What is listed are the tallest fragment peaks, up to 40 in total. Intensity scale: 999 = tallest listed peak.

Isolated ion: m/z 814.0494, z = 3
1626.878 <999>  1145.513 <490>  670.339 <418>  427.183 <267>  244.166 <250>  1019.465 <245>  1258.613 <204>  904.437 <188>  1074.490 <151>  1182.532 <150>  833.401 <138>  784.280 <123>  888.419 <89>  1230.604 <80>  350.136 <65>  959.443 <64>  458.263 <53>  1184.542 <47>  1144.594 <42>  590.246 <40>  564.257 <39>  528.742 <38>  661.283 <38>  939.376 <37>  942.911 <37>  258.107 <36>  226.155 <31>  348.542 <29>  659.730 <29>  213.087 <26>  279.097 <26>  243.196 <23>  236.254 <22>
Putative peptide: WTDSREIGEALYDAYPDVDPK
Certainty: 99%
Modifications: none
Formula: C109H158N26O38
Calculated mass: 2439.1230 Da
Mass error: +1.4 ppm
Explained intensity: 66%
Bonds covered: 10 of 20
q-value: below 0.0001
Order taken from the database: W1-I7, G8-E9, P16-D17, V18-D19, P20-K21
Peak labels:
1626.878 <999> [none]  1145.513 <490> [b(10)]  670.339 <418> [y(6)]  427.183 <267> [internal-PDVD]  244.166 <250> [y(2)]  1019.465 <245> [y(9)]  1258.613 <204> [b(11)]  904.437 <188> [y(8)]  1074.490 <151> [b(9)]  1182.532 <150> [y(10)]  833.401 <138> [y(7)]  784.280 <123> [none]  888.419 <89> [b(7)]  1230.604 <80> [a(11)]  350.136 <65> [internal-YDA]  959.443 <64> [none]  458.263 <53> [y(4)]  1184.542 <47> [none]  1144.594 <42> [none]  590.246 <40> [none]  564.257 <39> [b(10)-H2O++]  528.742 <38> [b(9)-H2O++]  661.283 <38> [none]  939.376 <37> [none]  942.911 <37> [none]  258.107 <36> [internal-GEA]  226.155 <31> [y(2)-H2O]  348.542 <29> [none]  659.730 <29> [none]  213.087 <26> [internal-PD]  279.097 <26> [internal-YD]  243.196 <23> [none]  236.254 <22> [none]

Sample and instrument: The material is from Salmonella enterica subsp. enterica serovar Typhimurium str. 14028S. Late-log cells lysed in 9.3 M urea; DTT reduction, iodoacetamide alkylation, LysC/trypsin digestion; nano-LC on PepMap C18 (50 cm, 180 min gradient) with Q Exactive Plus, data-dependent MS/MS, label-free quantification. Sample details: strain: 14028s (NCTC 12023); genotype: wild type; material: whole cell lysate; treatment: growth temperature 20 °C; medium: LB medium. Enzymatic digestion was performed using trypsin.